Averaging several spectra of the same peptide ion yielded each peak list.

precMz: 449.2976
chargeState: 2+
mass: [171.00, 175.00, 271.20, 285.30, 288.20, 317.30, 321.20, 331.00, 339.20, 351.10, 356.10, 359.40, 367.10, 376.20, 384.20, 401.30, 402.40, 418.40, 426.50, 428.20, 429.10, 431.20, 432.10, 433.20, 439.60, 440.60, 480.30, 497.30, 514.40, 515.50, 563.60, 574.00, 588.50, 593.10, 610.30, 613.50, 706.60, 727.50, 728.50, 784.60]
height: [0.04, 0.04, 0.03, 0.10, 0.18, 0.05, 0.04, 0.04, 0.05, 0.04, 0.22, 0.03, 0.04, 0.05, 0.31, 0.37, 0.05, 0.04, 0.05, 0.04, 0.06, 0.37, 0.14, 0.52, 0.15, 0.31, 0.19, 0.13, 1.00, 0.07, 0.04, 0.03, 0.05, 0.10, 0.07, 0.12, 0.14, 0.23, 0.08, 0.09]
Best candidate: LGNVLLLR [very high]
Modifications: none
Elemental formula: C41H76N12O10
Theoretical neutral mass: 896.5807 Da
Bond coverage: 7 of 7
Taxon: Schizosaccharomyces pombe
Marked peaks: y1 175.00; y2 288.20; y3 401.30; y4 514.40; y5 613.50; y6 727.50; y7 784.60; b2 171.00; b3 285.30; b4 384.20; b5 497.30; b6 610.30; y2-NH3 271.20; b5-NH3 480.30; parent-H2O++ 440.60; y3 M+1 402.40; y4 M+1 515.50; y6 M+1 728.50

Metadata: The sample analysed here came from Schizosaccharomyces pombe. Ion dissociation was performed by CID. Fragments were measured at unit resolution, so match them within 0.5 m/z.